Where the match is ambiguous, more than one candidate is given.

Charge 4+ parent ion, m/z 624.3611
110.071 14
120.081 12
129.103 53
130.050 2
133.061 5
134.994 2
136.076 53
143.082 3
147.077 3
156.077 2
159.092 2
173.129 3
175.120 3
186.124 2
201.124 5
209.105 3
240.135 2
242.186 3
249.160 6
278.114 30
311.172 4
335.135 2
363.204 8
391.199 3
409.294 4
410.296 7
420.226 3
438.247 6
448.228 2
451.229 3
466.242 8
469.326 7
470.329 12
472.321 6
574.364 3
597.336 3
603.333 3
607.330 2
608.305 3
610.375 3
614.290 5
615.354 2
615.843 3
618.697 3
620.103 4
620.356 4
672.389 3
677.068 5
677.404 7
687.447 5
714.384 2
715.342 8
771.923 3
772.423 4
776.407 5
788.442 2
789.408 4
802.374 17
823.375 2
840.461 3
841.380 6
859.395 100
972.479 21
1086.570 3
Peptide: [Acetyl]-SKAHPPELKKFMDKKLSLKLN
How sure: 90%
Alternatives: nothing close
Modifications: acetylation on the N-terminus | Elemental formula: C114H192N30O30S | Calculated monoisotopic mass: 2493.4141 Da | Precursor error: +0.5 ppm | Intensity explained: 19% | Species: Homo sapiens | Observed mass: 2493.415 Da
Explained peaks:
m/z 133.061: y1+
m/z 574.364: y5+
m/z 687.447: y6+
m/z 472.321: y8++
m/z 677.068: y17+++
m/z 130.050: b1+
m/z 466.242: b4+
m/z 776.407: b13++
m/z 840.461: b14++
m/z 603.333: b15+++
m/z 240.135: b2-H2O+
m/z 311.172: b3-H2O+
m/z 448.228: b4-H2O+
m/z 438.247: a4+
m/z 620.103: precursor-NH3++++
m/z 110.071: H immonium
m/z 120.081: F immonium
m/z 620.356: precursor-NH3++++ M+1
m/z 677.404: y17+++ M+1
Likely interfering peptide: GGYIGSTYFER, 2+, precursor 625.30. Ions: y1+ 175.120, b3+ 278.114, b4+ 391.199, y3+ 451.229, y5+ 715.342, y6+ 802.374, y7+ 859.395, y8+ 972.479

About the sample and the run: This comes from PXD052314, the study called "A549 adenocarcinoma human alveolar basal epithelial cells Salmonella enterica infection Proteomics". The study's record names Escherichia coli and Homo sapiens. Sample conditions: strain: A549; material: cells. Digestion: none; peptides measured without protease treatment. Measured on Orbitrap Exploris 480 (HCD).